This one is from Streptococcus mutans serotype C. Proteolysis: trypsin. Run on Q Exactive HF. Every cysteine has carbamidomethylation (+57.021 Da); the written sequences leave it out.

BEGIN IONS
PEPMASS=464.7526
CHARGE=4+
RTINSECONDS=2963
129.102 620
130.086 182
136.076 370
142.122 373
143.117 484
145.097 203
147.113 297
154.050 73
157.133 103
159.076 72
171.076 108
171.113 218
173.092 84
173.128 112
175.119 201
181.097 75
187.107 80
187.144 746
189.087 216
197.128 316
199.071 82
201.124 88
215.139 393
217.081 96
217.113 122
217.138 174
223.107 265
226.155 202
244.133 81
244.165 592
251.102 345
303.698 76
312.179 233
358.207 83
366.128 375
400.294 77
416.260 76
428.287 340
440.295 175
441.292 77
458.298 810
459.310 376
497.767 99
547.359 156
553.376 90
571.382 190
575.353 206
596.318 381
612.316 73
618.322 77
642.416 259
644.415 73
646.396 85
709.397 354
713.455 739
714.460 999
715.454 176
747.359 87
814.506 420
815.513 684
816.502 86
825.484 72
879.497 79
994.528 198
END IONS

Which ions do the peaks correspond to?
147.113 = y1 +K, 244.165 = y2 +P, 358.207 = y3 +N, 596.318 = y5 +HT, 709.397 = y6 +I, 879.497 = y8 +GI, 994.528 = y9 +D, 497.767 = y9++, 428.287 = b4, 575.353 = b5 +F, 646.396 = b6 +A, 129.102 = y1-H2O, 130.086 = y1-NH3, 226.155 = y2-H2O, 400.294 = a4, 547.359 = a5

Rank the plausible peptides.
KVSIFASEDGIIHTNPK, 0.99
Likely also present: ITAALPTIK/2 at m/z 464.30, with 215.139 = b2, 458.298 = y4, 571.382 = y5, 642.416 = y6, 713.455 = y7, 814.506 = y8